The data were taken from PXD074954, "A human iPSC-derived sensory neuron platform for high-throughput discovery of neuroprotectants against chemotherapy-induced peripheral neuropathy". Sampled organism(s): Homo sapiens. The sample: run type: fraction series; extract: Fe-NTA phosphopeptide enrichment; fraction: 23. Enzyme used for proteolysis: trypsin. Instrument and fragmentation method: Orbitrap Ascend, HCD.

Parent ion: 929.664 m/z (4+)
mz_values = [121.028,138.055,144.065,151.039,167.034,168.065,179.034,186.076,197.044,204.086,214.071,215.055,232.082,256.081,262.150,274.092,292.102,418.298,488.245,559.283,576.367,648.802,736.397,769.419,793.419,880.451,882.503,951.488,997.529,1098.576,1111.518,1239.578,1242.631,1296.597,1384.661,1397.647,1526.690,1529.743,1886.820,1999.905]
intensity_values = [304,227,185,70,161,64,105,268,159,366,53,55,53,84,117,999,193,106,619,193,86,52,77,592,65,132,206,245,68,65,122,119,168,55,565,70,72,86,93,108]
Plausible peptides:
#1 (tmtpro)-LSAC(cam)GSAC(cam)QGTEGSTDLPLAPESR, carrying O-linked sugar of composition HexNAc1Hex1NeuAc2 (+947.323 Da) at an undetermined site - probable, 90%
Measured neutral mass: 3714.627 Da
Explained peaks:
274.092 ox NeuAc-H2O
488.245 y4+
769.419 y7+
1384.661 Y0++
204.086 ox HexNAc
186.076 ox HexNAc-H2O
951.488 b7+
138.055 ox HexNAc fragment
882.503 y8+
292.102 ox NeuAc
559.283 y5+
144.065 ox HexNAc fragment
1242.631 y12+
880.451 b6+
1111.518 b8+
1239.578 b9+
262.150 y2+
1999.905 b17+
418.298 b1+
1886.820 b16+
576.367 b3+
1529.743 y15+
736.397 b4+
1526.690 b12+
1397.647 b11+
997.529 y9+
793.419 b5+
1098.576 y10+
168.065 ox HexNAc-2H2O
1296.597 b10+